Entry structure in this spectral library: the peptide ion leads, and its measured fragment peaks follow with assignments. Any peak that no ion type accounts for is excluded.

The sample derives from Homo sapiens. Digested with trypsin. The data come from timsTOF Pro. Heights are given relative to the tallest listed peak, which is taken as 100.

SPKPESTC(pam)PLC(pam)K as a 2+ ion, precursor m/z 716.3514
1119.517 | 100 "y9+"
624.313 | 88 "y10++"
313.189 | 39 "b3+"
705.350 | 17 "y5+"
901.403 | 16 "b8+"
664.317 | 15 "y11-NH3++"
531.298 | 14 "y4+"
893.418 | 13 "y7+"
806.398 | 12 "y6+"
707.848 | 12 "precursor-NH3++"
709.346 | 12 "b7-H2O+"
551.758 | 11 "y9-NH3++"
Assignment confidence: firm, 99%

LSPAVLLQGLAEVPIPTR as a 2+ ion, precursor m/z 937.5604
583.358 | 100 "y5+"
1052.608 | 63 "y10+"
837.501 | 52 "y16++"
882.502 | 50 "y8+"
694.450 | 47 "b7+"
581.367 | 41 "b6+"
373.222 | 39 "y3+"
1180.668 | 34 "y11+"
468.285 | 32 "b5+"
682.424 | 30 "y6+"
822.506 | 26 "b8+"
811.465 | 25 "y7+"
995.590 | 20 "y9+"
1293.753 | 18 "y12+"
622.394 | 18 "int PAVLLQ"
369.214 | 16 "b4+"
992.609 | 14 "b10+"
381.251 | 12 "int PAVL"
1291.761 | 11 "b13+"
879.530 | 11 "b9+"
1063.652 | 9 "b11+"
494.336 | 9 "int PAVLL"
450.271 | 8 "b5-H2O+"
929.052 | 7 "precursor-NH3++"
553.371 | 7 "a6+"
666.450 | 6 "a7+"
828.996 | 6 "y16-NH3++"
676.444 | 4 "b7-H2O+"
1192.690 | 4 "b12+"
355.198 | 4 "int SPAV"
268.163 | 4 "int PAV"
647.382 | 3 "y12++"
563.356 | 3 "b6-H2O+"
828.500 | 3 "y16-H2O++"
1406.844 | 3 "y13+"
779.969 | 3 "y15-H2O++"
454.300 | 3 "int VLLQ"
Assignment confidence: firm, 99%

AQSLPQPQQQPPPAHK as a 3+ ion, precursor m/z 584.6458
646.369 | 100 "y6+"
676.857 | 62 "y12++"
564.305 | 30 "y10++"
549.314 | 29 "y5+"
1127.597 | 23 "y10+"
625.331 | 15 "b6+"
382.209 | 12 "b4-H2O+"
226.119 | 11 "int PQ"
452.263 | 10 "y4+"
978.504 | 10 "b9+"
400.219 | 9 "b4+"
372.226 | 9 "a4+"
902.483 | 8 "y8+"
555.793 | 8 "y10-NH3++"
287.137 | 8 "b3+"
757.402 | 7 "y7-NH3+"
607.321 | 7 "b6-H2O+"
354.176 | 7 "int QPQ"
774.429 | 7 "y7+"
776.905 | 6 "y14++"
733.396 | 6 "y13++"
578.633 | 5 "precursor-H2O+++"
1110.564 | 4 "y10-NH3+"
489.267 | 4 "y13+++"
323.692 | 4 "y6++"
619.822 | 4 "y11-NH3++"
Assignment confidence: firm, 99%